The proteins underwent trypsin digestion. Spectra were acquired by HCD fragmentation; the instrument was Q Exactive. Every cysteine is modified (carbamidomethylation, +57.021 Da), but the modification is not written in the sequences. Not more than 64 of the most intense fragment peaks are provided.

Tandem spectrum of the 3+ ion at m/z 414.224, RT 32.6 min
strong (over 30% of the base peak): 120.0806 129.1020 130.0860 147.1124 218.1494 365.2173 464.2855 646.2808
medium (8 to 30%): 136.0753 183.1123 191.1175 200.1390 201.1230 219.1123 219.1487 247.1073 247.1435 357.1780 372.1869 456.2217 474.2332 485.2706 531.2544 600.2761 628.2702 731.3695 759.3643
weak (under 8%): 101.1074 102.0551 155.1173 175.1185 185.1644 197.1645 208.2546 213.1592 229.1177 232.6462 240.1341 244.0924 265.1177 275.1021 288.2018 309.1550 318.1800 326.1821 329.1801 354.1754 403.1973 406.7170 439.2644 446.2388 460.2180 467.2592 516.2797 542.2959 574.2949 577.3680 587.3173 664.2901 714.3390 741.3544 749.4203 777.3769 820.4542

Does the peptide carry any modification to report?
None.

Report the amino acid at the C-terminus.
Lysine (K)

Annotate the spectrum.
y1 +K (147.1124); y2 +A (218.1494); y3 +F (365.2173); y3^2 (183.1123); y4 +V (464.2855); y4^2 (232.6462); y5 +L (577.3680); y7 +GD (749.4203); y8 +A (820.4542); b6 (664.2901); b7 +L (777.3769); y1-18 (129.1020); y1-17 (130.0860); y2-18 (200.1390); y2-17 (201.1230); b2-18 (275.1021); b3-18 (403.1973); b4-18 (474.2332); b5-18 (531.2544); b6-18 (646.2808); b7-18 (759.3643); a1 (102.0551); a2 (265.1177); internal-LV-28 (185.1644); internal-FA-28 (191.1175); internal-LV (213.1592); internal-FA (219.1123); internal-VF-28 (219.1487); internal-DL (229.1177); internal-AGD (244.0924); internal-VF (247.1435); internal-VFA (318.1800); internal-AGDL (357.1780); internal-KAGD (372.1869); imm. K (101.1074); imm. F (120.0806); imm. Y (136.0753)

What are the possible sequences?
#1 EYKAGDLVFAK (high, 99%)